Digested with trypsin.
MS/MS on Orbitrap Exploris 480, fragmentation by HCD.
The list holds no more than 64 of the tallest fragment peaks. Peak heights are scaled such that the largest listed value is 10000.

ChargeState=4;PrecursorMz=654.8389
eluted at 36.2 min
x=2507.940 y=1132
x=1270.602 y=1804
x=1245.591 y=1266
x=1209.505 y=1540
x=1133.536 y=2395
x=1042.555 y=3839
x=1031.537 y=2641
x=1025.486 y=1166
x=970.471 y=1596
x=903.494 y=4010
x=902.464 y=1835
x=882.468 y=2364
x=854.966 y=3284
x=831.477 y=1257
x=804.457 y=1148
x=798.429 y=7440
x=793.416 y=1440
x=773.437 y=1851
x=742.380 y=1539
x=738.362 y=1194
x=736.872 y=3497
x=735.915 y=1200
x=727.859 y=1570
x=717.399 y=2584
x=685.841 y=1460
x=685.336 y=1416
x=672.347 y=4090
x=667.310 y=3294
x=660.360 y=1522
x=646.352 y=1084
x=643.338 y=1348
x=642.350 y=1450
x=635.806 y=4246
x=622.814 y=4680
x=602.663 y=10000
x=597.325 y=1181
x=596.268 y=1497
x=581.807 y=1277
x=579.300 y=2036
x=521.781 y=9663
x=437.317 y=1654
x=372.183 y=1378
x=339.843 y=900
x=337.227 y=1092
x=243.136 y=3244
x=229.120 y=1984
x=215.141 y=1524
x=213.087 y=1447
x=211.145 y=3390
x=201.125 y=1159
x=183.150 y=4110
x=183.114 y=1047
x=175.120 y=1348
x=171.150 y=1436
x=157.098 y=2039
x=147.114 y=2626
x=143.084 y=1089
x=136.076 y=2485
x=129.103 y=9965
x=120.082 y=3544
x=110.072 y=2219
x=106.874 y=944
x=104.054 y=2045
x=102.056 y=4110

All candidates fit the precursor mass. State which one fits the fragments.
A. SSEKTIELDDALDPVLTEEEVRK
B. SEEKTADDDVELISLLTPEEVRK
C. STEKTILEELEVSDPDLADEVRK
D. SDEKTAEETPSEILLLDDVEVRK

Choice C (STEKTILEELEVSDPDLADEVRK). Per candidate, the matched b and y ions number 4 for A, 2 for B, 13 for C and 1 for D.

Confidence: firm, 99%
Ions assigned: 129.103 [y1-H2O]; 521.781 [y9++]; 622.814 [y11++]; 102.056 [imm E]; 672.347 [y12++]; 1042.555 [y9]; 736.872 [y13++]; 1031.537 [b9]; 147.114 [y1]; 717.399 [y6]; 579.300 [y10++]; 773.437 [b7]; 970.471 [y17-NH3++]; 727.859 [y13-H2O++]; 660.360 [b6]; 642.350 [b6-H2O]; 793.416 [y14++]; 643.338 [b6-NH3]; 646.352 [y5]